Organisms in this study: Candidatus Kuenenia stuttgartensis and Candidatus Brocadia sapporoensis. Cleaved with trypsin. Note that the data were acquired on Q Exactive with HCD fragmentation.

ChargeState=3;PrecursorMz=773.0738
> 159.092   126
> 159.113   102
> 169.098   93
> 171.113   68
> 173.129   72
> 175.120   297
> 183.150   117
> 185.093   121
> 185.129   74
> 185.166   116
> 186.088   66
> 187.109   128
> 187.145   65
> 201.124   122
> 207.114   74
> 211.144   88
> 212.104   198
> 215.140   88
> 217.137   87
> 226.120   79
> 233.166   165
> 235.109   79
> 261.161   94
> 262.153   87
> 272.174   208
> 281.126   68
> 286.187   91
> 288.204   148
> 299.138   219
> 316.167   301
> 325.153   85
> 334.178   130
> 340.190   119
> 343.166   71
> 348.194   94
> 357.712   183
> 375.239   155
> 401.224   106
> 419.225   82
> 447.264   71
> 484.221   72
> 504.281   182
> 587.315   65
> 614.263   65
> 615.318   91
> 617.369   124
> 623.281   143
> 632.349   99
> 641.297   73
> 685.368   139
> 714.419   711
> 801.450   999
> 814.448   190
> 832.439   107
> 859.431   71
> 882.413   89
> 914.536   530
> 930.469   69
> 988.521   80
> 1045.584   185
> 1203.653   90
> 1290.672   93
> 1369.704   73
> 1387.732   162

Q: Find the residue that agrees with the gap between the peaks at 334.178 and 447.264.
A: The gap comes to 113.086. The residue that fits is leucine or isoleucine (L/I), residue mass 113.084.

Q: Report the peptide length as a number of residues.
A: The peptide has 22 residues.

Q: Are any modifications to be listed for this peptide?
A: The answer is no.

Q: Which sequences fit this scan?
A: VSFIANPNSPSGTMISPLEISR
Confidence: 0.99
Not ruled out: -

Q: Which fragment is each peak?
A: 175.12: y(1); 262.15: y(2); 375.24: y(3); 504.28: y(4); 617.37: y(5); 714.42: y(6); 357.71: y(6)^2+; 801.45: y(7); 401.22: y(7)^2+; 914.54: y(8); 1045.58: y(9); 1203.65: y(11); 1290.67: y(12); 1387.73: y(13); 187.11: b(2); 334.18: b(3); 447.26: b(4); 632.35: b(6); 930.47: b(9); 685.37: y(13)-H2O^2+; 169.10: b(2)-H2O; 316.17: b(3)-H2O; 615.32: b(6)-NH3; 159.11: a(2); 173.13: int(IS-CO); 183.15: int(PL-CO); 185.09: int(SP); 185.13: int(IA); 186.09: int(AN); 201.12: int(IS); 207.11: int(SF-CO); 211.14: int(PL); 212.10: int(NP); 233.17: int(FI-CO); 235.11: int(SF); 261.16: int(FI); 281.13: int(PNS-H2O); 299.14: int(PNS); 340.19: int(PLE); 343.17: int(PSGT); 348.19: int(SFI)

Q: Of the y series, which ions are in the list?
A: y1, y2, y3, y4, y5, y6, y7, y8, y9, y11, y12 and y13.

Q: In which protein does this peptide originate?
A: Histidinol-phosphate aminotransferase (hisC, Q1Q2C9, Kuenenia stuttgartiensis), residues 146 to 167.